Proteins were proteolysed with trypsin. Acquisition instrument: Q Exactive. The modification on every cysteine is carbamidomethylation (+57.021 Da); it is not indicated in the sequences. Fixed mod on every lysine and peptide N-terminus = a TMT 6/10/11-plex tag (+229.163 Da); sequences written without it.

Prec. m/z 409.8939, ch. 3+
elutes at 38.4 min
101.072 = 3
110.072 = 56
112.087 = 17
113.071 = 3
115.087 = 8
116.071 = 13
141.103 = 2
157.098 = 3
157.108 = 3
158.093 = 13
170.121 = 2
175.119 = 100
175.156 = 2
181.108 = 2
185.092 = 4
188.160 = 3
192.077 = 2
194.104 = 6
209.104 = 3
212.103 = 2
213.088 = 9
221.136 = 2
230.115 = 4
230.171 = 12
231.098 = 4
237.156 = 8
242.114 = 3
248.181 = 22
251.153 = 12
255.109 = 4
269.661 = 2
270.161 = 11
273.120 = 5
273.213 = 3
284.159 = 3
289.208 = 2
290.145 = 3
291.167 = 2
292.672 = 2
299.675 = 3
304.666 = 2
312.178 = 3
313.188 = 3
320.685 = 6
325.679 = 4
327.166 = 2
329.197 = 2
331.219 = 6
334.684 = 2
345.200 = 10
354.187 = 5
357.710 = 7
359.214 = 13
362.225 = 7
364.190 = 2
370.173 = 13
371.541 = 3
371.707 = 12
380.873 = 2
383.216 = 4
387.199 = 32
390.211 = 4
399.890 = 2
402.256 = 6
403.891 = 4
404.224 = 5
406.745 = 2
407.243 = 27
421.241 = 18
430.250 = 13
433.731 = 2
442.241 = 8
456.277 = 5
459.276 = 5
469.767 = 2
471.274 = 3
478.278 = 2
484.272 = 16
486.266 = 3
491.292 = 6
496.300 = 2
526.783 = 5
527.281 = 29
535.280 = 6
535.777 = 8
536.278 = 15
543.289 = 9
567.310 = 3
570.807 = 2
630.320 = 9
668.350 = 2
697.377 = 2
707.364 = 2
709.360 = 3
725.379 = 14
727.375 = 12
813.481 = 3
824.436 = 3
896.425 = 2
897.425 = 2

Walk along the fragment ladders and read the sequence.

The 3+ precursor ion, m/z 409.8939, has neutral mass 1226.660 Da.

In the y series, reading runs from the C-terminus and begins at water plus a proton (19.018):
y1 175.119: +156.101 = R
y2 290.145: +115.026 = D
y3 387.199: +97.054 = P
y4 486.266: +99.067 = V
y5 543.289: +57.023 = G
y6 630.320: +87.031 = S
y7 727.375: +97.055 = P
The whole peptide (MH+) lies 500.29 above the last y ion, matching maybe D + R, after taking off the terminal +229.16; order not shown

Putting the steps together: {500.29}PSGVPDR. This is not a full sequence.

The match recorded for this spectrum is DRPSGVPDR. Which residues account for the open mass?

The gap of 500.29 is [+229.1629]-DR, calculated 500.291.
Its calculated mass is 1226.657 Da, and the precursor gives 1226.660.

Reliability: 99%
Peaks accounted for: y1 = 175.12 | y3 = 387.20 | b8^2 = 527.28 | b6^2 = 421.24 | Imm-R-NH3 = 112.09 | b2-NH3 = 484.27 | b5-NH3 = 725.38 | y1-NH3 = 158.09 | y3-NH3 = 370.17 | intact tag = 230.17 | y7 = 727.38 | b2^2 = 251.15 | b5^2 = 371.71 | b1 = 345.20 | y5 = 543.29 | PD internal = 213.09 | y6 = 630.32 | y8^2 = 442.24 | y3^2 = 194.10 | precursor-H2O^3 M+1 = 404.22 | y2-NH3 = 273.12 | precursor-H2O^3 = 403.89 | PS internal = 185.09 | y2 = 290.15 | y4 = 486.27 | GV internal = 157.10 | y1-H2O = 157.11 | PSG internal = 242.11 | y7-H2O = 709.36 | b4-NH3 = 668.35 | y8-NH3^2 = 433.73 | b4-NH3^2 = 334.68 | y7^2 = 364.19 | b7^2 = 469.77 | b3-NH3^2 = 291.17